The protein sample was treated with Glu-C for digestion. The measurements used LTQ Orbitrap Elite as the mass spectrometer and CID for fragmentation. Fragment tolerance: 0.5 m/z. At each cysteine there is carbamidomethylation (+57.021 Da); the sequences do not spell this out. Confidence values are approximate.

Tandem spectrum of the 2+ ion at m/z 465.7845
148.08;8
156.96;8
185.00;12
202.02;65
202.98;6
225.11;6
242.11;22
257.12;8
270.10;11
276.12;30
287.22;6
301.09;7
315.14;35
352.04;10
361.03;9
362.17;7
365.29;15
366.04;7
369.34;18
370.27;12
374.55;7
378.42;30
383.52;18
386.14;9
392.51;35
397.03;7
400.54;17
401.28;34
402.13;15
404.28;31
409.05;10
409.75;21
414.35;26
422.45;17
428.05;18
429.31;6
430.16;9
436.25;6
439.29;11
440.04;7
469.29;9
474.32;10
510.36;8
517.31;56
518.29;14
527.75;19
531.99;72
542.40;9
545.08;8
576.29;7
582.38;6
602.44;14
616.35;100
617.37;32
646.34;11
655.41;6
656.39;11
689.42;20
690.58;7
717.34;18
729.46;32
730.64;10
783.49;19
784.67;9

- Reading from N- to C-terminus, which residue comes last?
  Glutamate, i.e. E.

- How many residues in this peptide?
  Residues: 8.

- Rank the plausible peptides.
  SNIVLKKE [near certain]

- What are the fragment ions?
  616.35 = y_5, 202.02 = b_2, 517.31 = y_4, 315.14 = b_3, 392.51 = b_7++, 617.37 = y_5 M+1, 729.46 = y_6, 404.28 = y_3, 276.12 = y_2, 414.35 = b_4, 783.49 = b_7, 422.45 = y_7++, 365.29 = y_6++, 518.29 = y_4 M+1, 185.00 = b_2-NH3, 730.64 = y_6 M+1, 784.67 = b_7 M+1, 148.08 = y_1, 510.36 = b_5-NH3, 655.41 = b_6, 287.22 = a_3

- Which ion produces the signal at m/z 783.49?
  At m/z 783.49: b_7, corresponding to the first 7 residues (SNIVLKK), charge 1+.

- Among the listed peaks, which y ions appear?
  y1, y2, y3, y4, y5, y6 and y7.

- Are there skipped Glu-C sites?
  No site was missed.